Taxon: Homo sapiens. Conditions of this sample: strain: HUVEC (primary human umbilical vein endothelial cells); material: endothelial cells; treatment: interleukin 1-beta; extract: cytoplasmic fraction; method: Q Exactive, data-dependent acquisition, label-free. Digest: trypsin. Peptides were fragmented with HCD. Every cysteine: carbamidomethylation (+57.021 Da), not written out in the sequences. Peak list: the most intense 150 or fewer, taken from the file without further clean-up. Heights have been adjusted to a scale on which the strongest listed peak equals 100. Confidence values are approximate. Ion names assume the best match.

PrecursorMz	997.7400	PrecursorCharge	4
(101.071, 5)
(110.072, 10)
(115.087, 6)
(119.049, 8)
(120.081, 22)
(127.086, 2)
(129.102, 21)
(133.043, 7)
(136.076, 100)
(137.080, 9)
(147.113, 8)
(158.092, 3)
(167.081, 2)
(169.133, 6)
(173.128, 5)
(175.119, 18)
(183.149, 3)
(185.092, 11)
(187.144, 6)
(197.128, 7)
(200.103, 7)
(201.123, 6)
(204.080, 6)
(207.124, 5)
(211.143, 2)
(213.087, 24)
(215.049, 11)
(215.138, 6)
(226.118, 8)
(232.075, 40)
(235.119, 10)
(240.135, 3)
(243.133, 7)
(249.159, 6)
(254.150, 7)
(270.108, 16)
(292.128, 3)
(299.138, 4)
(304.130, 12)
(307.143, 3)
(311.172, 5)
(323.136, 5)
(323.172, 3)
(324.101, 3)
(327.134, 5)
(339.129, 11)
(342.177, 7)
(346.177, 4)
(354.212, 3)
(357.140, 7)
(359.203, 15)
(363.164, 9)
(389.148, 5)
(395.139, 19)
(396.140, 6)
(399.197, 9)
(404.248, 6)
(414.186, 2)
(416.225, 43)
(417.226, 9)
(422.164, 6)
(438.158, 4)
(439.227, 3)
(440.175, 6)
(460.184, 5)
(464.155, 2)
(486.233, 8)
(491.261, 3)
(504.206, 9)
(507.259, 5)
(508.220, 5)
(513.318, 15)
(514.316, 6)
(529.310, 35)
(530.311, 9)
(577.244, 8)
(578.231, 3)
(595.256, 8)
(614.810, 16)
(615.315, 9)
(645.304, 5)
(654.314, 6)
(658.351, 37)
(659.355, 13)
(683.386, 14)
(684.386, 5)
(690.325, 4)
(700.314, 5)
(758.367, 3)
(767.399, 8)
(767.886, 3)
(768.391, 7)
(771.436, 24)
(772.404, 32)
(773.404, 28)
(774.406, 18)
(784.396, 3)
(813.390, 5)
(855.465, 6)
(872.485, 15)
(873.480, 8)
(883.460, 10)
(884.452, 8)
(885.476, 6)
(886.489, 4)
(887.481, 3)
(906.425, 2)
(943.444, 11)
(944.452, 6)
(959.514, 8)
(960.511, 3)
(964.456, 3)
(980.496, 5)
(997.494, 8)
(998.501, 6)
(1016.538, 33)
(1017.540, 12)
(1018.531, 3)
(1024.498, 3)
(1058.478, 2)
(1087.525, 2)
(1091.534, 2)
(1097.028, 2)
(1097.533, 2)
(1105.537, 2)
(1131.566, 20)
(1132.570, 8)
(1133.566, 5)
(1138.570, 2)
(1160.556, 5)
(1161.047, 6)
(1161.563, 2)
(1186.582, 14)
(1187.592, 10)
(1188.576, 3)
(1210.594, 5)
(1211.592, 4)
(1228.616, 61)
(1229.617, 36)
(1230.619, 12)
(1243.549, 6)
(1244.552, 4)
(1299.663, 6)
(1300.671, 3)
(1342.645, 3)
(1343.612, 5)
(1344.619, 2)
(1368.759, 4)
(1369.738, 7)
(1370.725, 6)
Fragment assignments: y_1 +R at 175.119 | y_3 +PS at 359.203 | y_4 +G at 416.225 | y_5 +I at 529.310 | y_6 +E at 658.351 | y_7 +I at 771.436 | y_8 +T at 872.485 | y_9 +S at 959.514 | y_10 +G at 1016.538 | y_11 +D at 1131.566 | y_12 +P at 1228.616 | y_12++ at 614.810 | b_2 +AC at 232.075 | b_3 +Y at 395.139 | b_4 +L at 508.220 | b_5 +S at 595.256 | b_20++ at 1160.556 | y_1-NH3 at 158.092 | y_3-NH3 at 342.177 | y_4-NH3 at 399.197 | y_4-NH3++ at 200.103 | y_8-NH3 at 855.465 | b_5-H2O at 577.244 | b_6-H2O at 690.325 | b_19-H2O++ at 1087.525 | a_2 at 204.080 | precursor++++ at 997.494 | int(PS-H2O) at 167.081 | int(LS-CO) at 173.128 | int(LP-CO) at 183.149 | int(PS) at 185.092 | int(TL-CO) at 187.144 | int(TL-H2O) at 197.128 | int(LS) at 201.123 | int(LP) at 211.143 | int(PD) at 213.087 | int(TL) at 215.138 | int(PQ) at 226.118 | int(LE) at 243.133 | int(PDG) at 270.108 | int(QY) at 292.128 | int(YY-CO) at 299.138 | int(CY) at 324.101 | int(YY) at 327.134 | int(PQK) at 354.212 | int(PDGS) at 357.140 | int(AQY) at 363.164 | int(KAQY) at 491.261 | imm Q at 101.071 | imm C(cam) at 133.043 | imm Y at 136.076 | imm Y iso1 at 137.080 | b_3 iso1 at 396.140 | y_4 iso1 at 417.226 | y_5 iso1 at 530.311 | y_12++ iso1 at 615.315 | y_6 iso1 at 659.355 | y_9 iso1 at 960.511 | y_10 iso1 at 1017.540 | y_11 iso1 at 1132.570 | y_11 iso2 at 1133.566 | y_12 iso1 at 1229.617 | y_12 iso2 at 1230.619
Rank 1: ACYLSINPQKDETLETEKAQYYLPDGSTIEIGPSR at M+1 (0.90)
Explained intensity: 60%; Bonds covered: 16 of 34; Source protein: Alpha-centractin (ACTR1A, P61163); Protein positions: 221-255; Stretches of unproven order: A1-C2, I6-Q20, Y21-L23, P33-S34